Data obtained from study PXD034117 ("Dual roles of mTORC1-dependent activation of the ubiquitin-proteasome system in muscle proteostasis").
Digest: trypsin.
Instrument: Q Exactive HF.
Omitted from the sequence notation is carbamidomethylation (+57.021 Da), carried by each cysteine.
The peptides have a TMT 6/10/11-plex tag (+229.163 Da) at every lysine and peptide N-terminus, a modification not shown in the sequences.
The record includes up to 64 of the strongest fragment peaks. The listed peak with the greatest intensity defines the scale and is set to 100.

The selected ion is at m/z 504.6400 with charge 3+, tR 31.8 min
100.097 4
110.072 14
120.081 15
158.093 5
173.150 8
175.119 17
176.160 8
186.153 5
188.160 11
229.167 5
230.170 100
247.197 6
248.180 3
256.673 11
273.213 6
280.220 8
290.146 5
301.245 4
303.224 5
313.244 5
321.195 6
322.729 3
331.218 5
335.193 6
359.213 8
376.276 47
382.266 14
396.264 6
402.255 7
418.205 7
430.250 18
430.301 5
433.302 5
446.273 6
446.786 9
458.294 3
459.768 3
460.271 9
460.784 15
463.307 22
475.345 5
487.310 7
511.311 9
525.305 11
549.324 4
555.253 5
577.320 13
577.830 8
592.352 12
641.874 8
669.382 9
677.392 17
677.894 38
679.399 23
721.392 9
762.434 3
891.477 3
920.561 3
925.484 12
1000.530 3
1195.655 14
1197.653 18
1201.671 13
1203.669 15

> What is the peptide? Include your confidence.
KGFEESK
Confidence in the match: high, 99%

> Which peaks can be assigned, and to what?
230.170 = whole tag; 376.276 = y(1)+; 463.307 = y(2)+; 120.081 = immonium F; 460.784 = b(4)++; 925.484 = y(6)+; 592.352 = y(3)+; 525.305 = b(5)++; 721.392 = y(4)+; 396.264 = b(3)++; 920.561 = b(4)+; 322.729 = b(2)++

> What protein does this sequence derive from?
Nebulin-related-anchoring protein (Nrap, Q80XB4), residues 616 to 622.

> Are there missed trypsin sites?
Yes, 1; the enzyme did not cut after K1.

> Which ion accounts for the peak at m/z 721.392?
m/z: 721.392 | Ion: y(4)+ | Description: the last 4 residues (EESK), charge 1+